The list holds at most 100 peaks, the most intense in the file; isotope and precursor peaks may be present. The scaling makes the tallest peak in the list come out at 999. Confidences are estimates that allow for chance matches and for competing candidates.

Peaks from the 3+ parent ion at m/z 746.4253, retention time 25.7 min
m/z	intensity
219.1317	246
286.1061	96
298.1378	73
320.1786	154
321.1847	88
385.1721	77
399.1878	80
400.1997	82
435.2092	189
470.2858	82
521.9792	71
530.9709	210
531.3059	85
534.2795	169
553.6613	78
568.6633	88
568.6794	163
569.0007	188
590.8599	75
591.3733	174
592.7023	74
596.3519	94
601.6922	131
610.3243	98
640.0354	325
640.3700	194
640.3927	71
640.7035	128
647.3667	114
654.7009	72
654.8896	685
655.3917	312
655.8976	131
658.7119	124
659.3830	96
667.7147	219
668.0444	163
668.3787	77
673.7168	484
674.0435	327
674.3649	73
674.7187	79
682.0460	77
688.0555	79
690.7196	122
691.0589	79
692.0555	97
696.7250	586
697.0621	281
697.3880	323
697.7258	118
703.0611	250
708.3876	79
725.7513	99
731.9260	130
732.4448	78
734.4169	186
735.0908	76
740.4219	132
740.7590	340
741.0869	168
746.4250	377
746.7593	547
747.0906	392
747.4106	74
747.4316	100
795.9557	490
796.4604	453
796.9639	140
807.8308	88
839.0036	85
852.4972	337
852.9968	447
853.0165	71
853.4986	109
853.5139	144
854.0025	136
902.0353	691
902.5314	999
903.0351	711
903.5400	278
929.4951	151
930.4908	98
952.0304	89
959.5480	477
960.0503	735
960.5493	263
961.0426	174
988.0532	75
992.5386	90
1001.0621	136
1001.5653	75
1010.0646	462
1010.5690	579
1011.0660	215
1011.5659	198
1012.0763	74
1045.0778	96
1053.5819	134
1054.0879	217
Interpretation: AIDKRKQVLQQPGQLVDTSL, very strong
Chemical formula: C97H169N29O31 | Precursor error: +0.1 ppm | Explained intensity: 63% | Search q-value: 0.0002 | Protein match: Ankyrin repeat and SAM domain-containing protein 4B (Anks4b, Q8K3X6) | Residues: 404-423 | Precursor neutral mass: 2236.254 Da
Fragment annotation: 219.1317: y2; 320.1786: y3; 435.2092: y4; 470.2858: b8++; 534.2795: y5; 590.8599: b10++; 647.3667: y6; 654.8896: b11++; 655.3917: b11++ isotope; 655.8976: b11++ 2nd isotope; 731.9260: b13++; 740.4219: precursor-H2O+++; 740.7590: precursor-NH3+++; 741.0869: precursor-NH3+++ isotope; 746.4250: precursor+++; 746.7593: precursor+++ isotope; 747.0906: precursor+++ 2nd isotope; 747.4316: precursor+++ 3rd isotope; 795.9557: b14++; 796.4604: b14++ isotope; 796.9639: b14++ 2nd isotope; 852.4972: b15++; 852.9968: b15++ isotope; 853.4986: b15++ 2nd isotope; 854.0025: b15++ 3rd isotope; 902.0353: b16++; 902.5314: b16++ isotope; 903.0351: b16++ 2nd isotope; 903.5400: b16++ 3rd isotope; 929.4951: y9; 930.4908: y9 isotope; 959.5480: b17++; 960.0503: b17++ isotope; 960.5493: b17++ 2nd isotope; 961.0426: b17++ 3rd isotope; 1001.0621: b18-H2O++; 1001.5653: b18-H2O++ isotope; 1010.0646: b18++; 1010.5690: b18++ isotope; 1011.0660: b18++ 2nd isotope; 1011.5659: b18++ 3rd isotope; 1045.0778: b19-NH3++; 1053.5819: b19++; 1054.0879: b19++ isotope

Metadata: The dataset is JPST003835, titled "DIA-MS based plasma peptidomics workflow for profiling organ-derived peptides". Sample: Mus musculus. Conditions of this sample: material: kidney; extract: endogenous peptide extract. Data were acquired on peptides that had not been treated with a protease. MS instrument: timsTOF HT.